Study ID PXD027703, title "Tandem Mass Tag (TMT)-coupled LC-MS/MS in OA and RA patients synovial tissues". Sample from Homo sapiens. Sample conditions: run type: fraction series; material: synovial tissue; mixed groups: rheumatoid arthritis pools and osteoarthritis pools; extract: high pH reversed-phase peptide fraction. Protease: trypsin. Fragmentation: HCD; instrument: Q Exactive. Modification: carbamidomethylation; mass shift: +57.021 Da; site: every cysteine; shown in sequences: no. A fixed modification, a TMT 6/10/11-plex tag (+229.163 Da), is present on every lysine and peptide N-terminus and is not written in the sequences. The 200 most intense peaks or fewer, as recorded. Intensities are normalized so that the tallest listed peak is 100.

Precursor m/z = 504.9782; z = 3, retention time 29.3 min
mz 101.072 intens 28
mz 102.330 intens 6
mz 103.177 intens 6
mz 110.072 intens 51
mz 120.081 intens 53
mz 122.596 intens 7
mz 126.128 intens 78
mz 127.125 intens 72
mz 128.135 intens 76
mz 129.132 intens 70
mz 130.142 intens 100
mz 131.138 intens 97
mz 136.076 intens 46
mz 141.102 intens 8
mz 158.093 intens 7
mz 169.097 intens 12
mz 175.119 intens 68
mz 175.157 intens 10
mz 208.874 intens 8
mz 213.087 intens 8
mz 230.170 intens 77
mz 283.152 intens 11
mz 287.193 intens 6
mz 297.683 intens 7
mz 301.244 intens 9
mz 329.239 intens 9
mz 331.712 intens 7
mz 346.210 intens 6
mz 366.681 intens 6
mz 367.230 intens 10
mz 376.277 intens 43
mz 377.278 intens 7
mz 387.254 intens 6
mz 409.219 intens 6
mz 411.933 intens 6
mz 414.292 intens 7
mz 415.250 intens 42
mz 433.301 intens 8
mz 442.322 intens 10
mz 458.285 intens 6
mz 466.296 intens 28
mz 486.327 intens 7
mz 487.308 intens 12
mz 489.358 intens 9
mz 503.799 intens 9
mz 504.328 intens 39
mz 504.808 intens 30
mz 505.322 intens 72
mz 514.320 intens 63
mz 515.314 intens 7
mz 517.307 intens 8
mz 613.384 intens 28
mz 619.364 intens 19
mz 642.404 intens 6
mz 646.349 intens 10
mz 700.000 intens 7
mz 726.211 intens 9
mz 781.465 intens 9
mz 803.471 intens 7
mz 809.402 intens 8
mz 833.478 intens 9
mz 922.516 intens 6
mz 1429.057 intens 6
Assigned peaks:
- 101.072: imm(Q)
- 126.128: reporter ion
- 127.125: reporter ion
- 128.135: reporter ion
- 129.132: reporter ion
- 130.142: reporter ion
- 131.138: reporter ion
- 230.170: whole tag
- 287.193: b1
- 376.277: y1
- 377.278: y1 isotope
- 387.254: a2
- 415.250: b2
- 486.327: a3
- 487.308: y2-H2O
- 514.320: b3
- 613.384: b4
- 619.364: y3
- 781.465: b6
- 803.471: y5
Top hit: GQVVPALNEK
Estimated confidence: 99%
Molecular formula: C62[13C]8H119N15[15N]2O19 | Calculated monoisotopic mass: 1511.9077 Da | Mass error: +3.3 ppm | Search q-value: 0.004 | From protein: Carboxypeptidase N subunit 2 (CPN2, P22792) | Protein's organism: Homo sapiens | Residues whose order the peaks leave open: N8-E9